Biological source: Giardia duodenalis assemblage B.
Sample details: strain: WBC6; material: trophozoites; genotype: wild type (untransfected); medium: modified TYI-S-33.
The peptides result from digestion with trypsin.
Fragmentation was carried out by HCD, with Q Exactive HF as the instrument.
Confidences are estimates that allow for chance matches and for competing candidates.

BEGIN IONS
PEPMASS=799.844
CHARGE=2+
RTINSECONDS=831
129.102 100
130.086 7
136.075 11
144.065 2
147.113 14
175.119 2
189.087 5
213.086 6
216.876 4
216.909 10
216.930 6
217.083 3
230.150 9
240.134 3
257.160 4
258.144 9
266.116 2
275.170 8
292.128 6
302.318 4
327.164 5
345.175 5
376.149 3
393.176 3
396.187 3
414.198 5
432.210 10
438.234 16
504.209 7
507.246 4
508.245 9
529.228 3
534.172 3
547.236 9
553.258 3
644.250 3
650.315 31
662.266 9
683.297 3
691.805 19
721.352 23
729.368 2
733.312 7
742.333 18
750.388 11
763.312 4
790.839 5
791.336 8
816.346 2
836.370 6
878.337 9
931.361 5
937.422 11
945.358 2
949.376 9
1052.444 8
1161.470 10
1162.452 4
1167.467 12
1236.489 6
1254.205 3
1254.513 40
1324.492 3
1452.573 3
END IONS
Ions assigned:
m/z 129.102: y1-H2O
m/z 130.086: y1-NH3
m/z 136.075: immonium Y
m/z 147.113: y1
m/z 189.087: a2
m/z 213.086: int. PD
m/z 217.083: b2
m/z 230.150: int. TK
m/z 257.160: y2-H2O
m/z 258.144: y2-NH3
m/z 275.170: y2
m/z 292.128: int. YQ
m/z 327.164: b3-H2O
m/z 345.175: b3
m/z 376.149: int. PDY
m/z 414.198: b4-H2O
m/z 432.210: b4
m/z 438.234: y3
m/z 504.209: int. PDYQ
m/z 529.228: b5-H2O
m/z 547.236: b5
m/z 553.258: y4
m/z 644.250: b6-H2O
m/z 650.315: y5
m/z 662.266: b6
m/z 683.297: y12-NH3++
m/z 691.805: y12++
m/z 721.352: y6
m/z 733.312: y13-H2O++
m/z 742.333: y13++
m/z 763.312: b7
m/z 790.839: precursor-H2O++
m/z 791.336: precursor-NH3++
m/z 836.370: y7
m/z 878.337: b8
m/z 931.361: b9-H2O
m/z 937.422: y8
m/z 949.376: b9
m/z 1052.444: y9
m/z 1161.470: b11
m/z 1167.467: y10
m/z 1236.489: y11-H2O
m/z 1254.513: y11
m/z 1452.573: b13
Sequence: DTKSDDTDAPDYQK
Certainty: 99%
Other candidates: nothing close
PTMs: none
Molecular formula: C65H99N17O30
Theoretical neutral mass: 1597.6744 Da
Matched intensity: 86%
Residues the ladder does not order: none